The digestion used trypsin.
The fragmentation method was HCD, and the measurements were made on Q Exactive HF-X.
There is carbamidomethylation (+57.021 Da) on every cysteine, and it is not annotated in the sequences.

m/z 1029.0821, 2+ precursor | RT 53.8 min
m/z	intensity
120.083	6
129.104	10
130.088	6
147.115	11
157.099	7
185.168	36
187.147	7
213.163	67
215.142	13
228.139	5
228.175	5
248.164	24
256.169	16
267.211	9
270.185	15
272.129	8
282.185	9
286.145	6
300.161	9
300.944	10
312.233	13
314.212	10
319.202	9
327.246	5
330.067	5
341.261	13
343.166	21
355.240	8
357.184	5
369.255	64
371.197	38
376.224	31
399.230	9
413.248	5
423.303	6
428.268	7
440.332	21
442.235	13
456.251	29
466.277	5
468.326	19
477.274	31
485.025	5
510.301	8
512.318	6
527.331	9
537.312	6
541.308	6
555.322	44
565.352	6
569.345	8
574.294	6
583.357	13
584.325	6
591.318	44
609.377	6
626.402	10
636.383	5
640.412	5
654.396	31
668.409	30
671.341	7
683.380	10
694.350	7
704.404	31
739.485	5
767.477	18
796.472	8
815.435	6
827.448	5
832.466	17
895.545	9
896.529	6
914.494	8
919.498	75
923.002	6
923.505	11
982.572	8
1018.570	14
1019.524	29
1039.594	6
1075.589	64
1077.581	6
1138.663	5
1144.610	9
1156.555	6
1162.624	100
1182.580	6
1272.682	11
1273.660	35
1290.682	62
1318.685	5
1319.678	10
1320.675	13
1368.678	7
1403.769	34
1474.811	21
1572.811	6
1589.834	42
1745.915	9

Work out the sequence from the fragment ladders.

Taking the precursor at m/z 1029.0821 with its charge of 2+, we get a neutral mass of 2056.150 Da.

From a start of water plus a proton (19.018), the y ions read from the C-terminal end:
y1 147.115: +128.097 = K
y2 248.164: +101.049 = T
y3 319.202: +71.038 = A
y4 376.224: +57.022 = G
y5 477.274: +101.050 = T
y6 591.318: +114.044 = N
y7 704.404: +113.086 = L/I
y8 832.466: +128.062 = Q
y9 919.498: +87.032 = S
y10 1018.570: +99.072 = V
y11 1075.589: +57.019 = G
y12 1162.624: +87.035 = S
y13 1290.682: +128.058 = Q
y14 1403.769: +113.087 = L/I
y15 1474.811: +71.042 = A
y16 1589.834: +115.023 = D
y18 1745.915: +156.081 = a gap consistent with G + V
Remainder from the last y ion to MH+: 311.24 = an unassigned stretch

We read the b series from the N-terminus, starting from a proton (1.007):
b2 213.163: +212.156 = a gap consistent with L/I + V
b3 312.233: +99.070 = V
b4 369.255: +57.022 = G
b5 468.326: +99.071 = V
b6 583.357: +115.031 = D
b7 654.396: +71.039 = A
b8 767.477: +113.081 = L/I
b9 895.545: +128.068 = Q
b10 982.572: +87.027 = S
b11 1039.594: +57.022 = G
b12 1138.663: +99.069 = V

That gives <212.156>VGVDALQSGVSQLNTGATK; these steps do not settle the rest. Each L may be isoleucine.

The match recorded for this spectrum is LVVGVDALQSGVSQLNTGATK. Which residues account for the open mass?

212.156: LV, 212.152 by calculation
The whole peptide comes to 2056.116 Da, against 2056.150 measured.

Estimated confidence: near certain
Ion assignments: 147.115 y1, 248.164 y2, 319.202 y3, 376.224 y4, 477.274 y5, 591.318 y6, 704.404 y7, 832.466 y8, 919.498 y9, 1018.570 y10, 1075.589 y11, 1162.624 y12, 1290.682 y13, 1403.769 y14, 1474.811 y15, 1589.834 y16, 1745.915 y18, 923.002 y19(2+), 213.163 b2, 312.233 b3, 369.255 b4, 468.326 b5, 583.357 b6, 654.396 b7, 767.477 b8, 895.545 b9, 982.572 b10, 1039.594 b11, 1138.663 b12, 129.104 y1-H2O, 130.088 y1-NH3, 574.294 y6-NH3, 815.435 y8-NH3, 1144.610 y12-H2O, 1272.682 y13-H2O, 1273.660 y13-NH3, 1572.811 y16-NH3, 914.494 y19-NH3(2+), 636.383 b7-H2O, 185.168 a2, 341.261 a4, 440.332 a5, 739.485 a8, 157.099 int(VG), 228.139 int(LN), 256.169 int(VVG), 272.129 int(GVD), 286.145 int(VDA), 300.161 int(DAL), 343.166 int(GVDA), 355.240 int(VVGV), 371.197 int(VGVD), 399.230 int(VDAL), 923.505 y19(2+) 13C